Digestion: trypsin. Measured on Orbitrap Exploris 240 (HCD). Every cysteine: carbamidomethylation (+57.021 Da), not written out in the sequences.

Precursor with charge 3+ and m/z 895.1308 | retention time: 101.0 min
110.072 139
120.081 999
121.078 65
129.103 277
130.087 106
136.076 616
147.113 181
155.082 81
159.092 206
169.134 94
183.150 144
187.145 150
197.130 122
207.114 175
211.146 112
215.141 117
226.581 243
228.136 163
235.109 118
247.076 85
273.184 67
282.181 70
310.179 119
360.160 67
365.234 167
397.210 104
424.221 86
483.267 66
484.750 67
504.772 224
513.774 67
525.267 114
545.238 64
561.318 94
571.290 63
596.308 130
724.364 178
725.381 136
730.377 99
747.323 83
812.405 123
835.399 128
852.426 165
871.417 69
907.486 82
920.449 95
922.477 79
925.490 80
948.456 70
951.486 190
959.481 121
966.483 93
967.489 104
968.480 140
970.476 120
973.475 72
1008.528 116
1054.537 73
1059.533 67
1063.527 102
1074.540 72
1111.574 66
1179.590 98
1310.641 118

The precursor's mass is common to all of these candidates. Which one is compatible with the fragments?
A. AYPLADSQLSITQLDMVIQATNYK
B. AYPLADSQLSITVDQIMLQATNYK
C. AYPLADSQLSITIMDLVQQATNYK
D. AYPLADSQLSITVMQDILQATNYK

Answer C: AYPLADSQLSITIMDLVQQATNYK. Counting the matched b and y ions gives 8 for A, 10 for B, 12 for C and 8 for D.

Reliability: almost certain
Peak identities: 129.103 -> y1-H2O+; 130.087 -> y1-NH3+; 136.076 -> Y immonium; 147.113 -> y1+; 207.114 -> a2+; 235.109 -> b2+; 282.181 -> PLA internal; 310.179 -> y2+; 360.160 -> IMD internal; 397.210 -> PLAD internal; 424.221 -> y3+; 525.267 -> y4+; 596.308 -> y5+; 724.364 -> y6+; 835.399 -> y7-NH3+; 852.426 -> y7+; 951.486 -> y8+; 959.481 -> b9+; 1111.574 -> y20-NH3++; 1179.590 -> y10+; 1310.641 -> y11+